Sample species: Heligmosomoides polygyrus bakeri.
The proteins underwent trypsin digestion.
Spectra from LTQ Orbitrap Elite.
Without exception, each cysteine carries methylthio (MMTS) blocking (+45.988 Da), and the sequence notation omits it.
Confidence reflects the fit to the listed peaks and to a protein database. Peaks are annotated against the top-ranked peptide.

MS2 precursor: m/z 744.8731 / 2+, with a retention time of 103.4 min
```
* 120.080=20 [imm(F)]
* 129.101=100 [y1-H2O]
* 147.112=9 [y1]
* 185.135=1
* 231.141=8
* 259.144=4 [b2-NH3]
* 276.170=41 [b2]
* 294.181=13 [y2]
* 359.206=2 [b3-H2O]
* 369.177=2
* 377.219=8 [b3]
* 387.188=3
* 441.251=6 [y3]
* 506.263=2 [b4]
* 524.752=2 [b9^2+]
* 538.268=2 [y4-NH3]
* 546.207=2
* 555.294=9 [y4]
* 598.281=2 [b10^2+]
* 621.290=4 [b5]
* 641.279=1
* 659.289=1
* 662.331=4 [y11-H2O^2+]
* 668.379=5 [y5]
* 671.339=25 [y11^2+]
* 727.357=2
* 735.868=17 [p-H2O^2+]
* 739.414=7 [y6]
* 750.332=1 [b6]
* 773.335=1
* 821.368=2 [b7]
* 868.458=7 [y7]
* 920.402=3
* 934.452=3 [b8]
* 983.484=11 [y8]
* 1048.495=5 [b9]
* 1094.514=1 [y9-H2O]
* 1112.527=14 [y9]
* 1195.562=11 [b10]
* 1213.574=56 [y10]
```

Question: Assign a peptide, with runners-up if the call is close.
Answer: FKTEDEALNFFK, probability 0.99

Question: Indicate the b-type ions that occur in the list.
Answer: b2, b3, b4, b5, b6, b7, b8, b9 and b10.

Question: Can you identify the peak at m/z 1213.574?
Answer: m/z 1213.574 corresponds to y10, i.e. the last 10 residues (TEDEALNFFK), charge 1+.